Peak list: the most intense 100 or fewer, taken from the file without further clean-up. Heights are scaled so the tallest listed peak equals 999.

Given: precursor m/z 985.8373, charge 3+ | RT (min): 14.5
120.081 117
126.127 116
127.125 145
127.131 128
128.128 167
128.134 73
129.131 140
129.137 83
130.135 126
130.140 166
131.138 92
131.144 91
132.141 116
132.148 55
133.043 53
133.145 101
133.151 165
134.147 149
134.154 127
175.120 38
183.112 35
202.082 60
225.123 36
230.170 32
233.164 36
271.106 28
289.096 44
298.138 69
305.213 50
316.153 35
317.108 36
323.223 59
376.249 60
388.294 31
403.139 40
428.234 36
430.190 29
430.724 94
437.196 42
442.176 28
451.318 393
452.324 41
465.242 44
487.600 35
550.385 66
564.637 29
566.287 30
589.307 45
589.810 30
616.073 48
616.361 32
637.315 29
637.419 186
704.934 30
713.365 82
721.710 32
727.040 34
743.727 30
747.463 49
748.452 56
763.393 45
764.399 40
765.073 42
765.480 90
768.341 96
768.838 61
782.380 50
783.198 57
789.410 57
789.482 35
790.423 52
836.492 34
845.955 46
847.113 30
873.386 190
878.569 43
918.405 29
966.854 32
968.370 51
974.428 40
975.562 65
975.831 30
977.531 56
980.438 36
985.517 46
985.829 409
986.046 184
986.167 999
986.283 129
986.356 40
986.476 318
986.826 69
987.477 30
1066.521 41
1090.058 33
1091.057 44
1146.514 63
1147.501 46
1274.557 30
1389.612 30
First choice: (+304.21)-C(+57.02)TFC(+57.02)IC(+57.02)QNFLNSDLLQSVK(+304.21)
Posterior probability: 99%
Not ruled out: none
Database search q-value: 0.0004; Measured neutral mass: 2954.490 Da; Order not shown by the fragments: I5-C6, N8-L14
Fragment annotation: imm F = 120.081, reporter ion = 126.127, reporter ion = 127.125, reporter ion = 127.131, reporter ion = 128.128, reporter ion = 128.134, reporter ion = 129.131, reporter ion = 129.137, reporter ion = 130.135, reporter ion = 130.140, reporter ion = 131.138, reporter ion = 131.144, reporter ion = 132.141, reporter ion = 132.148, imm C(cam) = 133.043, reporter ion = 133.145, reporter ion = 133.151, reporter ion = 134.147, reporter ion = 134.154, cleaved tag = 305.213, internal NSD = 317.108, internal C(+57.02)QN = 403.139, internal LNSD = 430.190, y_1 = 451.318, y_1 13C = 452.324, b_1 = 465.242, y_2 = 550.385, b_2 = 566.287, y_3 = 637.419, b_3 = 713.365, y_4-H2O = 747.463, y_4-NH3 = 748.452, y_4 = 765.480, b_4 = 873.386, y_5 = 878.569, parent^3 = 985.829, parent^3 13C = 986.167, b_6 = 1146.514, b_7 = 1274.557

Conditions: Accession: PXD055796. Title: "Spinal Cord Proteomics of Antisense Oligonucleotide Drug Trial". Derived from Homo sapiens. Experimental condition: run type: fraction series; material: spinal cord tissue; extract: high-pH reversed-phase peptide fraction; fraction: 23. Enzymatic digestion was performed using trypsin. Mass spectrometer: Orbitrap Astral. Fragmentation method: HCD.